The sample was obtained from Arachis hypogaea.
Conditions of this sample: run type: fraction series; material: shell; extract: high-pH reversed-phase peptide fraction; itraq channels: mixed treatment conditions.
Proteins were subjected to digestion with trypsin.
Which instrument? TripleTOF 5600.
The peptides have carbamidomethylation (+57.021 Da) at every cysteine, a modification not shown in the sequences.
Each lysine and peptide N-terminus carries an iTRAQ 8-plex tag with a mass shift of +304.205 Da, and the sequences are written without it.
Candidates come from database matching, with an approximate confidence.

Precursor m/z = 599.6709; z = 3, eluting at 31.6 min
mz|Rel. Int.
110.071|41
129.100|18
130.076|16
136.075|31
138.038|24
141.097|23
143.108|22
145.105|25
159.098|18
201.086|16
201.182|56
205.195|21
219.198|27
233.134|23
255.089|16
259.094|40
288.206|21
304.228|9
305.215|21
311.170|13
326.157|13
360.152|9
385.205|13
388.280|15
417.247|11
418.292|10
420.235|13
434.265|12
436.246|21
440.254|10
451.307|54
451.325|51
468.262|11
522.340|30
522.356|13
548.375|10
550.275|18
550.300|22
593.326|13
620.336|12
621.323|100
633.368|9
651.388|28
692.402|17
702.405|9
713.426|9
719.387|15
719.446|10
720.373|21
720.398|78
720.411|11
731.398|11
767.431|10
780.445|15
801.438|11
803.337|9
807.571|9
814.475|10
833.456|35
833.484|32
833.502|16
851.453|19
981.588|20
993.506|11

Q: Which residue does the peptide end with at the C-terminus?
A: Lysine, i.e. K.

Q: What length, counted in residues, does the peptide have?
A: 11 amino acid residues.

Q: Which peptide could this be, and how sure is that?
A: MNAVLLAEEAK (confidence 99%)

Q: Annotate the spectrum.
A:
621.323: b3
720.398: b4
451.325: y1
833.456: y5-H2O
833.484: b5
651.388: y3
550.300: b2
436.246: b1
305.215: intact tag
851.453: y5
692.402: a4
780.445: y4
522.356: y2
593.326: a3
417.247: y5-H2O²⁺
633.368: y3-H2O
702.405: b4-H2O

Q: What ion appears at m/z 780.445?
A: m/z 780.445 is due to y4, that is, the last 4 residues (EEAK), charge 1+.